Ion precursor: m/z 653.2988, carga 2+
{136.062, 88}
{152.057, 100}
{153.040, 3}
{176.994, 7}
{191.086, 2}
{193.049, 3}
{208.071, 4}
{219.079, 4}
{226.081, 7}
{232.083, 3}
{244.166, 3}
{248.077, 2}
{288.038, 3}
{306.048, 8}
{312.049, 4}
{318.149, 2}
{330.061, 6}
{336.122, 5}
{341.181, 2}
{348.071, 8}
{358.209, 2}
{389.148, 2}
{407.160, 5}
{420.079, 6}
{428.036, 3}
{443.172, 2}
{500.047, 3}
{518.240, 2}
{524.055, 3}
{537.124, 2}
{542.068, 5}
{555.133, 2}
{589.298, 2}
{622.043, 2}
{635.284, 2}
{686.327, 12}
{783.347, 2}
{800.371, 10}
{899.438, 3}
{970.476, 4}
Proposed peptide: STM[Oxidation]AVNPAC[Carbamidomethyl]NPK (probable, 90%)
Molecular formula: C52H88N16O19S2
Calculated mass: 1304.5853 Da
Explained intensity: 15%
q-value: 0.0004
Termini: one end was not made by the enzyme
Order not fixed by the main ion series: S1-M3, P7-A8, P11-K12
Marked peaks:
{136.062, 88} [none]
{152.057, 100} [none]
{153.040, 3} [none]
{176.994, 7} [none]
{191.086, 2} [none]
{193.049, 3} [none]
{208.071, 4} [none]
{219.079, 4} [none]
{226.081, 7} [none]
{232.083, 3} [none]
{244.166, 3} [y2]
{248.077, 2} [none]
{288.038, 3} [none]
{306.048, 8} [none]
{312.049, 4} [none]
{318.149, 2} [none]
{330.061, 6} [none]
{336.122, 5} [b3]
{341.181, 2} [y3-NH3]
{348.071, 8} [none]
{358.209, 2} [y3]
{389.148, 2} [b4-H2O]
{407.160, 5} [b4]
{420.079, 6} [none]
{428.036, 3} [none]
{443.172, 2} [none]
{500.047, 3} [none]
{518.240, 2} [y4]
{524.055, 3} [none]
{537.124, 2} [none]
{542.068, 5} [none]
{555.133, 2} [none]
{589.298, 2} [none]
{622.043, 2} [none]
{635.284, 2} [none]
{686.327, 12} [y6]
{783.347, 2} [y7-NH3]
{800.371, 10} [y7]
{899.438, 3} [y8]
{970.476, 4} [y9]

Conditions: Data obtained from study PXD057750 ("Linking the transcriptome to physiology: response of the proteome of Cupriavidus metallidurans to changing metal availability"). The analysed material came from Cupriavidus metallidurans CH34. Sample conditions: medium: Tris-buffered mineral salt medium with sodium gluconate. Protein digestion was performed with trypsin. Instrument: Orbitrap Exploris 480; fragmentation: HCD.